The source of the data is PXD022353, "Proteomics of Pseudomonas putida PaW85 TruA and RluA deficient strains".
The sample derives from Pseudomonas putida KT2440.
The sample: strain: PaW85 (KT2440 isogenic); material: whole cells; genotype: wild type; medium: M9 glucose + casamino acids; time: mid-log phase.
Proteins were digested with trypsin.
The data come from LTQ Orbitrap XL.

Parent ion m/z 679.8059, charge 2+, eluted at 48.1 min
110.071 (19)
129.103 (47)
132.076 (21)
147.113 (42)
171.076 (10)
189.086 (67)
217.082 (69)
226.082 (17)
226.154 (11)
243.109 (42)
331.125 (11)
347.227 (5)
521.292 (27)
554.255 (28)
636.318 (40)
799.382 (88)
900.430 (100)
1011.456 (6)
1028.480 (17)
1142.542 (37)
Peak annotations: 900.43 [y8]; 799.38 [y7]; 217.08 [b2]; 189.09 [a2]; 129.10 [y1-H2O]; 243.11 [NQ internal]; 147.11 [y1]; 636.32 [y6]; 1142.54 [y10]; 521.29 [y5]; 1028.48 [y9]; 331.13 [b3]; 1011.46 [y9-NH3]; 347.23 [y3]
Leading candidate: SENQTYDSSSIK - 0.99
PTMs: none; Precursor mass error: -1.8 ppm; Matched intensity: 85%; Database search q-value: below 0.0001; Taxon: Pseudomonas putida